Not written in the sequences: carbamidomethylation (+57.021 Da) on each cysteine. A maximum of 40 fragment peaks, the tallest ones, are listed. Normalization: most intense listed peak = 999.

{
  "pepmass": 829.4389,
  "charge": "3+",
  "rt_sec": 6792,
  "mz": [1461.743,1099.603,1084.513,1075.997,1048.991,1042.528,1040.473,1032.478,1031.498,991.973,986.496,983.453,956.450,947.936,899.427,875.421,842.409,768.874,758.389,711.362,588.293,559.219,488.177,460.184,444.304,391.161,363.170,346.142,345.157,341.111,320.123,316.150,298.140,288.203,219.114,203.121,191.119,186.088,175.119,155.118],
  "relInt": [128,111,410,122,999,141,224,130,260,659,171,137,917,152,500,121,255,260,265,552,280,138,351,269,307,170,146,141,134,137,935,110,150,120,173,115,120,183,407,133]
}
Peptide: VMDNLNLPKPHQIDIAVPANMR (fairly high, 90%)
Elemental formula: C108H180N32O31S2 | Calculated mass: 2485.2934 Da | Mass error: +0.6 ppm | Matched intensity: 17% | From protein: Persulfide dioxygenase ETHE1, mitochondrial (Ethe1, A6J903) | Position in protein: 225-246 | Observed mass: 2485.295 Da
Peak assignments:
175.119  y1
588.293  y5
758.389  y7
986.496  y9
1099.603  y10
1461.743  y13
346.142  b3
460.184  b4
203.121  a2

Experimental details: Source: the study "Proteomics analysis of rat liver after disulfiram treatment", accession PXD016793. The sample derives from Rattus norvegicus. Recorded for this sample: strain: Sprague-Dawley; material: liver; treatment: none (standard diet alone); dose: 0 mg/kg body weight; medium: standard diet; time: 12 weeks. The digesting enzyme was trypsin. Data were collected with HCD fragmentation on Q Exactive.